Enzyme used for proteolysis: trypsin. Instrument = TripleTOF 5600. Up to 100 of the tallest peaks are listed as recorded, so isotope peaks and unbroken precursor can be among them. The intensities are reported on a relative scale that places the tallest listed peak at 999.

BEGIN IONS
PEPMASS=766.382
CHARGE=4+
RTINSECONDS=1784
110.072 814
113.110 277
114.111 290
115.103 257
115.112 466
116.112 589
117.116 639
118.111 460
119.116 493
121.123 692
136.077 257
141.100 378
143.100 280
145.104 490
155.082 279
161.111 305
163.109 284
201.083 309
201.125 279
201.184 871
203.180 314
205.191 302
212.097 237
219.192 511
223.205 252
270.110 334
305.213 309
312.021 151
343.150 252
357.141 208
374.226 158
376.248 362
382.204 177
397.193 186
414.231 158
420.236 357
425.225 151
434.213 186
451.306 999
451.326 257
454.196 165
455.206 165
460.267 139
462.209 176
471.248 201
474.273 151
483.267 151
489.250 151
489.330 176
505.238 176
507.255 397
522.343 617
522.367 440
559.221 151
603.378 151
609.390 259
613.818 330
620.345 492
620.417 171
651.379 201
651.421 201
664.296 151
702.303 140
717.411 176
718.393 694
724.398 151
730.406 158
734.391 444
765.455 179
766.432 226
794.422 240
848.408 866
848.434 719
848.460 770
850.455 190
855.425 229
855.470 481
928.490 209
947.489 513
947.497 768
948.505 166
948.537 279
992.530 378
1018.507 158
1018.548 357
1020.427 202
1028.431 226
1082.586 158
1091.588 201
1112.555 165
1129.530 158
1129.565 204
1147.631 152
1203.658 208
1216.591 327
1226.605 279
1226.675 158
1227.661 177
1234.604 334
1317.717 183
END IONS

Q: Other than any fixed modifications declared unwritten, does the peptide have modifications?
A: Yes, namely an iTRAQ 8-plex tag on the N-terminus and an iTRAQ 8-plex tag on K24.

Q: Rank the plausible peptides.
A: [+304.2054]-DSLGGNVAESLEATSTPSNYNEAK[+304.2054]
Confidence: 0.99
Competing matches: nothing close

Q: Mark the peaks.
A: tag reporter (113.110), tag reporter (114.111), tag reporter (115.103), tag reporter (115.112), tag reporter (116.112), tag reporter (117.116), tag reporter (118.111), tag reporter (119.116), immonium Y (136.077), y(4)-H2O++ (374.226), b(1)+ (420.236), y(1)+ (451.326), b(2)-H2O+ (489.250), y(2)+ (522.343), y(8)++ (613.818), b(3)+ (620.345), y(3)+ (651.379), b(5)+ (734.391), b(6)+ (848.434), y(5)+ (928.490), b(7)+ (947.497), b(7)+ M+1 (948.505), b(8)+ (1018.548), y(7)-NH3+ (1112.555), y(7)+ (1129.565), b(10)-H2O+ (1216.591), y(8)+ (1226.605), b(10)+ (1234.604)

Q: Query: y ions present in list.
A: y1, y2, y3, y5, y7 and y8.